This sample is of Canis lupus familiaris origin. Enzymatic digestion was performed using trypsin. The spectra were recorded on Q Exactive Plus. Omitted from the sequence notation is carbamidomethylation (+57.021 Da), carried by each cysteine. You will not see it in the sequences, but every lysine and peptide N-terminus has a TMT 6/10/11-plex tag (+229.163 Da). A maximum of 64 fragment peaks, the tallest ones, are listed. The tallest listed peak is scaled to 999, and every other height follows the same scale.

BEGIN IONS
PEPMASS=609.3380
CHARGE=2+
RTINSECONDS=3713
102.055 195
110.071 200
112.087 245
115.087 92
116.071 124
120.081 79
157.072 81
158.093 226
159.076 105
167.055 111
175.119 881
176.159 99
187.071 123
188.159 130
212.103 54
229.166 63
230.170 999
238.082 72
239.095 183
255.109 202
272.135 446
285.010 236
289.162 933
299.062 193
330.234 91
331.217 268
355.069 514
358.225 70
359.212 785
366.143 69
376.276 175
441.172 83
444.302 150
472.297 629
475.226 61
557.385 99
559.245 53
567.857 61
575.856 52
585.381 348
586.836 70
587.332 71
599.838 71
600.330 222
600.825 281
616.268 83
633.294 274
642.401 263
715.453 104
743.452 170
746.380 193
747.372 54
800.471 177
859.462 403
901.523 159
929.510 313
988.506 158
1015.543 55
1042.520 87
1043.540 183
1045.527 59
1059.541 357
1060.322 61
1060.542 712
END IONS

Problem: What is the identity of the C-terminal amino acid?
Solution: R = arginine.

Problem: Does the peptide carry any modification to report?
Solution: None.

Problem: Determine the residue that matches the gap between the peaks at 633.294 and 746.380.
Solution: Spacing 113.086 -> leucine or isoleucine (L/I), residue mass 113.084.

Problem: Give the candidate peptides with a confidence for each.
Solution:
1. ELLGTGENR	secure

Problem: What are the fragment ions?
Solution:
- 230.170: cleaved tag
- 289.162: y2
- 175.119: y1
- 359.212: b1
- 472.297: b2
- 272.135: y2-NH3
- 859.462: y8
- 585.381: b3
- 929.510: b7
- 600.825: precursor-NH3++
- 633.294: y6
- 331.217: a1
- 642.401: b4
- 112.087: R-NH3 immonium
- 158.093: y1-NH3
- 600.330: precursor-H2O++
- 102.055: E immonium
- 746.380: y7
- 800.471: b6
- 743.452: b5
- 901.523: a7
- 444.302: a2
- 187.071: int. GE
- 159.076: int. GT
- 715.453: a5
- 557.385: a3
- 616.268: y6-NH3
- 475.226: y4
- 559.245: y5-NH3

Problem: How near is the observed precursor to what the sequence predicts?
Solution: The calculated m/z equals 609.3380; accordingly, the error equals 0.0 ppm.

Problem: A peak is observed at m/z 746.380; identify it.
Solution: m/z 746.380 represents y7, namely the last 7 residues (LGTGENR), charge 1+.

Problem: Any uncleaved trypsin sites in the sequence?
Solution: Count: 0.